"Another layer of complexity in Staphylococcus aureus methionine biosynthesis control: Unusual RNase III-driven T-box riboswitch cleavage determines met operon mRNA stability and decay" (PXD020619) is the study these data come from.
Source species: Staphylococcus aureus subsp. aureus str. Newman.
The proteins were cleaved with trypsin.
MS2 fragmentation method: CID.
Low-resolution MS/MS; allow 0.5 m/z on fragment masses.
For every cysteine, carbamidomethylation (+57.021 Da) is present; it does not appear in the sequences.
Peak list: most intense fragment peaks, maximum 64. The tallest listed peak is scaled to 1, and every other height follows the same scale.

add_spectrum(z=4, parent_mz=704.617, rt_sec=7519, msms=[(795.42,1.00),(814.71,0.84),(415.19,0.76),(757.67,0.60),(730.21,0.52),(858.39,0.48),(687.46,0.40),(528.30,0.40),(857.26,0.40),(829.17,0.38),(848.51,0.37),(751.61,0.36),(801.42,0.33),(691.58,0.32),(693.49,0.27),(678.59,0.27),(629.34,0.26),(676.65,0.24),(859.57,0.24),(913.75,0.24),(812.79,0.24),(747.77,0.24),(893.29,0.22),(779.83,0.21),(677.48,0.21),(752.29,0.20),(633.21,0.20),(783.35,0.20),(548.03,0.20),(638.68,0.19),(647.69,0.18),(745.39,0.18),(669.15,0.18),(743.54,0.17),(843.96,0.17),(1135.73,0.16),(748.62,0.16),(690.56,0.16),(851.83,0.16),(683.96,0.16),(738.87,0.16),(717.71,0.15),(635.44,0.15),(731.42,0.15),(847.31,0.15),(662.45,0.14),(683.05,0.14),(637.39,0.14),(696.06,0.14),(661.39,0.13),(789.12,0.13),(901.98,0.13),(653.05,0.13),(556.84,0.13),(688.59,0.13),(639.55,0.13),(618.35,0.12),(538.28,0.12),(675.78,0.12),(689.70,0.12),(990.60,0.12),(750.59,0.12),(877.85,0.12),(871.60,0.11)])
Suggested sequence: EIANQVLDTKAETVEALMETTLPNGK 90%
Chemical formula: C120H203N31O44S
Calculated monoisotopic mass: 2814.4321 Da
Intensity explained: 24%
Cleavages seen: 9 of 25
Protein match: Elongation factor Ts (tsf, A6QGF7)
Protein's organism: Staphylococcus aureus
Order taken from the database: E1-I2, A3-K10, A11-E12, T13-A16, M18-E19, P23-K26
Peak labels:
415.19: y4
528.30: y5 +L
629.34: y6 +T
730.21: y7 +T
990.60: y9 +ME
752.29: y14²⁺
858.39: y24³⁺
556.84: b10²⁺
857.26: b16²⁺
913.75: b17²⁺ +L
538.28: b5-H2O
1135.73: b21-H2O²⁺